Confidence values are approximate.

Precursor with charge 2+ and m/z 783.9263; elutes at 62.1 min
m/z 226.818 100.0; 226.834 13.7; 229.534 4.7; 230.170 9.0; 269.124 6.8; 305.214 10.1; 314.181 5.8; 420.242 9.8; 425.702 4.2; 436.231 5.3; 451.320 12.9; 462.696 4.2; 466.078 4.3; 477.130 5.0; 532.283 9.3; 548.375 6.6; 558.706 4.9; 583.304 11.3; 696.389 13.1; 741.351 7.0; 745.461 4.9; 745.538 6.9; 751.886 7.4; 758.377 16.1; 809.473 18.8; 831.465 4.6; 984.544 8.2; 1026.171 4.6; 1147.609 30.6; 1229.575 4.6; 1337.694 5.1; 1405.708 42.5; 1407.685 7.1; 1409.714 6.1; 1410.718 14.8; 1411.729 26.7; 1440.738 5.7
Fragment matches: y5+ at 532.283, y7+ +PE at 758.377, y8++ +L at 436.231, y9+ +L at 984.544, y10+ +Y at 1147.609, b1+ +(tmtpro)-D at 420.242, b2+ +Y at 583.304, b3+ +L at 696.389, b4+ +L at 809.473, y3-NH3+ at 314.181, y7-NH3+ at 741.351, tag ion at 305.214
Rank 1: (tmtpro)-DYLLPENSGVR
Certainty: almost certain
Molecular formula: C63[13C]7H112N16[15N]2O22
Error: +0.4 ppm
Intensity explained: 31%
Bonds covered: 5 of 10
Neutral mass: 1565.838 Da

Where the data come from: Peptides were generated by digestion with trypsin. The mass spectrometer used for acquisition was Orbitrap Fusion Lumos.